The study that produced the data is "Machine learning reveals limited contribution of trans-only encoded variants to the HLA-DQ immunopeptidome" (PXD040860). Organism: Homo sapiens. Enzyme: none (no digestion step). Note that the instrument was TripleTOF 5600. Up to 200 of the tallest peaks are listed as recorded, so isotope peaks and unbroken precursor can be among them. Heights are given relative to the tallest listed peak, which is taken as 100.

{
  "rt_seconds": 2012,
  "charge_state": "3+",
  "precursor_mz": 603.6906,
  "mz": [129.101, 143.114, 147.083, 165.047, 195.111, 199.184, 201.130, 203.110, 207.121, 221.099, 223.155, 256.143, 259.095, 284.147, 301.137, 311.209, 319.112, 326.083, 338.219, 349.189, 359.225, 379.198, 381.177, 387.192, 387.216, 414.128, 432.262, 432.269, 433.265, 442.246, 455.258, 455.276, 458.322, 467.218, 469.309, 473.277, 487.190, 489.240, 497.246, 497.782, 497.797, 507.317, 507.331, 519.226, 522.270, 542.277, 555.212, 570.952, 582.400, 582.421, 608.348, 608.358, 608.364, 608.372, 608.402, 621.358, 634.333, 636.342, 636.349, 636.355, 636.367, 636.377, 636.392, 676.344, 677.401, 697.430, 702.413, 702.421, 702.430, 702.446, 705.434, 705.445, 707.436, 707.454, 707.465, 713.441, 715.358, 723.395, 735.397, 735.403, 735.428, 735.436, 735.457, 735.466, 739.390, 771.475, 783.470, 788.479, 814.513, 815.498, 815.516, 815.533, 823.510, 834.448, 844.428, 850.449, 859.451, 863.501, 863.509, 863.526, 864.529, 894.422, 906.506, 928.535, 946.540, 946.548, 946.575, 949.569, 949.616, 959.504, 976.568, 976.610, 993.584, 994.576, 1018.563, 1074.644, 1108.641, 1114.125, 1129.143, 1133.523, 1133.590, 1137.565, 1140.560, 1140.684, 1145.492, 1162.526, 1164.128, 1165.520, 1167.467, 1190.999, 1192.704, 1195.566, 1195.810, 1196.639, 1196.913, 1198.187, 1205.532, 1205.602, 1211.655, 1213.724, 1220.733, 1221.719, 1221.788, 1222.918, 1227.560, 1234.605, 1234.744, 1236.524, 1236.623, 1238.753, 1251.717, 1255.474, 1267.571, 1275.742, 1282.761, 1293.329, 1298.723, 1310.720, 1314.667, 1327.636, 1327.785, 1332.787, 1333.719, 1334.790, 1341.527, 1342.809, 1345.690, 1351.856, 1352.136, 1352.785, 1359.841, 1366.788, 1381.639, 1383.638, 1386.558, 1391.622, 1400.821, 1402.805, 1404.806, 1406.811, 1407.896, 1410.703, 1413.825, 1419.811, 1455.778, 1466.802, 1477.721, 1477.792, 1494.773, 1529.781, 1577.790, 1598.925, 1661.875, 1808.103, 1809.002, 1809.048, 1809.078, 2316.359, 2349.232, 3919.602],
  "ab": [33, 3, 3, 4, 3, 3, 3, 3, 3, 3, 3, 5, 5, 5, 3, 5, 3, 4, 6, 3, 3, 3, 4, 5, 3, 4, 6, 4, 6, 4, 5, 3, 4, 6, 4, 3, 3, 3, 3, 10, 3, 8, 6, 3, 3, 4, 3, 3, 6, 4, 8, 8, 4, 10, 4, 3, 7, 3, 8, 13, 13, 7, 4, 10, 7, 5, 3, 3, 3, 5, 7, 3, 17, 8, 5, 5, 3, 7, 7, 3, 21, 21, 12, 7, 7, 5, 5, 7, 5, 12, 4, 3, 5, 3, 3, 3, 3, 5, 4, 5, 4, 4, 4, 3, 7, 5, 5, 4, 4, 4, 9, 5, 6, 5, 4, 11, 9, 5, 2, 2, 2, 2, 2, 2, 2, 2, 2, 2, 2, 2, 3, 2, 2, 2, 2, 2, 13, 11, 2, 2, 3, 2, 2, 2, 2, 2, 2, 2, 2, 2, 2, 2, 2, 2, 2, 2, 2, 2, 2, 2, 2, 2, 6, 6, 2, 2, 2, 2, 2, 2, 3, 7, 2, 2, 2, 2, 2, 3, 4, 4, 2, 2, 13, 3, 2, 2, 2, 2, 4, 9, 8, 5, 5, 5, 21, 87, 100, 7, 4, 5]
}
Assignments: 702.413 (y6); 815.498 (y7 +I); 946.540 (y8 +M); 1074.644 (y9 +K); 636.367 (b5); 735.428 (b6 +V); 863.526 (b7 +K); 432.269 (b7(2+)); 497.782 (b8(2+) +M); 1220.733 (b10 +IL); 1334.790 (b11 +N); 788.479 (b13(2+) +KL); 928.535 (y8-18); 433.265 (b4-17); 359.225 (b6-18(2+)); 976.568 (b8-18); 823.510 (b14-17(2+)); 608.364 (a5); 707.436 (a6); 1809.048 (parent); 864.529 (b7 isotope); 1221.719 (b10 isotope)
Candidates:
1) PRVPWVKMILNKLSQ [strong]
Molecular formula: C84H141N23O19S; Calculated mass: 1808.0495 Da; Mass error: +0.3 ppm; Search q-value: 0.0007; Precursor neutral mass: 1808.050 Da; Order not shown by the fragments: P1-W5, K12-L13, S14-Q15